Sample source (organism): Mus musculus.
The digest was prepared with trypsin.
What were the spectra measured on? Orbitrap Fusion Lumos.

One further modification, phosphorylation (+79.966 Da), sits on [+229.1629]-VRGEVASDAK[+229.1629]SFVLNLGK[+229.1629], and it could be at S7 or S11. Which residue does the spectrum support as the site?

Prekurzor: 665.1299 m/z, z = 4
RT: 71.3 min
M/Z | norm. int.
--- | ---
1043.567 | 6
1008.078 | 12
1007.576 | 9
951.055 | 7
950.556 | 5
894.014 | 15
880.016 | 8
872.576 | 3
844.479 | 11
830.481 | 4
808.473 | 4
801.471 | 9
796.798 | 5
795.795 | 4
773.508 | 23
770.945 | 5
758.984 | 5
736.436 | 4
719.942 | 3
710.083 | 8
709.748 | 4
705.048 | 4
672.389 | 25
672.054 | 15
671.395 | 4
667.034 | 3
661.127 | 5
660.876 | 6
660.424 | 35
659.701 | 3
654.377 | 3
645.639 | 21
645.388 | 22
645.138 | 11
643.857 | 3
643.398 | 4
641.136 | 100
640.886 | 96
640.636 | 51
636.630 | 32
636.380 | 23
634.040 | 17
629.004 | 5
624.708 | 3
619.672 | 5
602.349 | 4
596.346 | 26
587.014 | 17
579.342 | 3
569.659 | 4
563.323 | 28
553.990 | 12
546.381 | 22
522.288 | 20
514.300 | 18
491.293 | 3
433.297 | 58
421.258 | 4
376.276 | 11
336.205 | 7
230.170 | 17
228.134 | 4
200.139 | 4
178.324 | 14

S11 carries the modification: [+229.1629]-VRGEVASDAK[+229.1629]S[+79.9663]FVLNLGK[+229.1629]. Judged by b8++ at 522.288, b10++ at 736.436 and b8 at 1043.567, the fit is to S11 and not to S7.

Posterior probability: 99%
Annotation:
m/z 376.276: y1
m/z 433.297: y2
m/z 546.381: y3
m/z 660.424: y4
m/z 773.508: y5
m/z 872.576: y6
m/z 336.205: b4++
m/z 421.258: b6++
m/z 1043.567: b8
m/z 522.288: b8++
m/z 736.436: b10++
m/z 491.293: b10+++
m/z 629.004: b13+++
m/z 643.398: y4-NH3
m/z 758.984: y10-H3PO4++
m/z 654.377: b4-NH3
m/z 770.945: b11-H3PO4++
m/z 844.479: b12-H3PO4++
m/z 894.014: b13-H3PO4++
m/z 950.556: b14-H3PO4++
m/z 1007.576: b15-H3PO4++
m/z 640.636: precursor-H3PO4++++
m/z 660.876: precursor-NH3++++
m/z 230.170: tag ion
m/z 640.886: precursor-H3PO4++++ isotope
m/z 641.136: precursor-H3PO4++++ 2nd isotope
m/z 661.127: precursor-NH3++++ isotope
m/z 951.055: b14-H3PO4++ isotope
m/z 1008.078: b15-H3PO4++ isotope